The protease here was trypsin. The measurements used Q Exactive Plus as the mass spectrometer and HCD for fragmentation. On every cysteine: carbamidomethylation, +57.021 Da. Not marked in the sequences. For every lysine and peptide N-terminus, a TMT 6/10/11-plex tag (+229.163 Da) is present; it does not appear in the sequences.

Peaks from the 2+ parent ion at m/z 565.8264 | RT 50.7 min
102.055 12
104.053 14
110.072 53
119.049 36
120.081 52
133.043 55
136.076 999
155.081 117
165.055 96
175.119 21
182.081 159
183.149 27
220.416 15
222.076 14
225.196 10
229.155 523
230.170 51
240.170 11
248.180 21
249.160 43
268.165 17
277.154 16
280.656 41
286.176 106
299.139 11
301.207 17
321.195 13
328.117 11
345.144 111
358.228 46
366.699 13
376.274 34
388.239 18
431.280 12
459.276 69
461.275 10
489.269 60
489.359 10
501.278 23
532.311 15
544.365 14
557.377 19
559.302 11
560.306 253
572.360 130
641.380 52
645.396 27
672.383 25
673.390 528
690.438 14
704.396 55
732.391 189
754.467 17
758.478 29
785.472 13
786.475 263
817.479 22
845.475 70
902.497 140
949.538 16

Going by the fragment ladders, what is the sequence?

Precursor (2+) at m/z 565.8264: neutral mass 1129.638 Da.

Starting from a proton (1.007), the b series reads from the N-terminus:
b1 301.207: +300.200 = A with the terminal +229.16
b2 388.239: +87.032 = S
b3 459.276: +71.037 = A
b4 572.360: +113.084 = L/I
b5 732.391: +160.031 = C(+57.02)
b6 845.475: +113.084 = L/I
b7 902.497: +57.022 = G
Gap between the last b ion and the whole peptide (MH+, less water): 210.14 = a gap that may be L/I + P (this step gives no order)

So far the sequence reads ASALCLG[gap 210.14], with masses in place of the unread parts. Leu and Ile weigh the same, so both are written L.

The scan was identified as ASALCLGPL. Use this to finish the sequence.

Gap 210.14 -> PL (210.137)
The whole peptide comes to 1129.637 Da, against 1129.638 measured.

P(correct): 0.99
Peaks accounted for:
ion	m/z
y2	229.155
b5	732.391
b7	902.497
b4	572.360
y3	286.176
b6	845.475
b3	459.276
a5	704.396
imm. C(cam)	133.043
whole tag	230.170
a6	817.479
b2	388.239
y3-H2O	268.165
b1	301.207
a4	544.365
a3	431.280